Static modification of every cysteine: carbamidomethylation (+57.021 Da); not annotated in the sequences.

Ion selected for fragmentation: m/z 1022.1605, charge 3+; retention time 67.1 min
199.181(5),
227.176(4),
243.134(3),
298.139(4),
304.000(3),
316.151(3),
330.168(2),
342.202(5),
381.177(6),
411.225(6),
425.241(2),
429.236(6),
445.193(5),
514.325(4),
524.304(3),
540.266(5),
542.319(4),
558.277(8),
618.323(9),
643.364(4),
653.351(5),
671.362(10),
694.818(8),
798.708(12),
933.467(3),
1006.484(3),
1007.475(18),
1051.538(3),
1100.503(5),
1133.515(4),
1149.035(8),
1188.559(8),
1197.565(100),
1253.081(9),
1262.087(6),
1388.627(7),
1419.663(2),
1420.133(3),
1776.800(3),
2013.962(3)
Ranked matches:
1. LLDSLEPPGEPGPSSSIPENDTVDGREEK	90%
Modifications: none | Elemental formula: C129H206N34O52 | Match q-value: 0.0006 | Protein match: Trafficking from ER to golgi regulator (TFG, A0A3Q1LKM6) | Residues: 119-147 | Observed mass: 3063.460 Da | Residues the ladder does not order: G9-E10, P11-I17, P18-D21, T22-D24, G25-K29
Annotated peaks: 199.181 is a2; 227.176 is b2; 243.134 is internal-LE; 298.139 is internal-LDS-H2O; 316.151 is internal-LDS; 330.168 is internal-SLE; 342.202 is b3; 381.177 is internal-EPPG; 411.225 is b4-H2O; 429.236 is b4; 445.193 is internal-DSLE; 514.325 is a5; 524.304 is b5-H2O; 542.319 is b5; 618.323 is y5; 643.364 is a6; 653.351 is b6-H2O; 671.362 is b6; 694.818 is y12²⁺; 933.467 is y8; 1007.475 is y19²⁺; 1051.538 is b10; 1100.503 is y21²⁺; 1149.035 is y22²⁺; 1188.559 is y23-H2O²⁺; 1197.565 is y23²⁺; 1253.081 is y24-H2O²⁺; 1262.087 is y24²⁺; 1388.627 is y12; 1419.663 is y27²⁺; 2013.962 is y19

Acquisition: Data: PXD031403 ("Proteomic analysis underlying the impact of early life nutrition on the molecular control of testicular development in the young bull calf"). Sample from Bos taurus. The digestion used trypsin. These are HCD spectra acquired on Q Exactive.